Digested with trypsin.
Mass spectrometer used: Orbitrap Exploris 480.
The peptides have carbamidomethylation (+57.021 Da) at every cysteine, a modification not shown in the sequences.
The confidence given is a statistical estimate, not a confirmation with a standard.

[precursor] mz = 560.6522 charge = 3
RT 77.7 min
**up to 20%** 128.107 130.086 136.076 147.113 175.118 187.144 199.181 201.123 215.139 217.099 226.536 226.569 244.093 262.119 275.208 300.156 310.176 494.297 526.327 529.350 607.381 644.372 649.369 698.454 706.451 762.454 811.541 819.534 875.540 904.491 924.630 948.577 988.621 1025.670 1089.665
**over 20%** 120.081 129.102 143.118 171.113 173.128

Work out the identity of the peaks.
y1 +K: 147.113
y2 +K: 275.208
y5 +NM(+15.99)I: 649.369
y6 +L: 762.454
y7 +L: 875.540
y8 +L: 988.621
y9 +T: 1089.665
b2 +SI: 201.123
y1-H2O: 129.102
y1-NH3: 130.086
y6-CH4SO: 698.454
y7-CH4SO: 811.541
y8-CH4SO: 924.630
y9-CH4SO: 1025.670
a2: 173.128
int. TL-CO: 187.144
int. TL: 215.139
int. NE: 244.093
int. FN: 262.119
imm F: 120.081

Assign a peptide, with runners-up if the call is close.
SIFNETLLLNM(+15.99)IKK
How sure: high, 99%
Alternative assignments: none

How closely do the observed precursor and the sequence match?
m/z (calc) = 560.6515; error = +1.2 ppm.

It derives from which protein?
Oligoendopeptidase, pepF/M3 family (Ferpe_1906, H9UEL2), residues 409 to 422.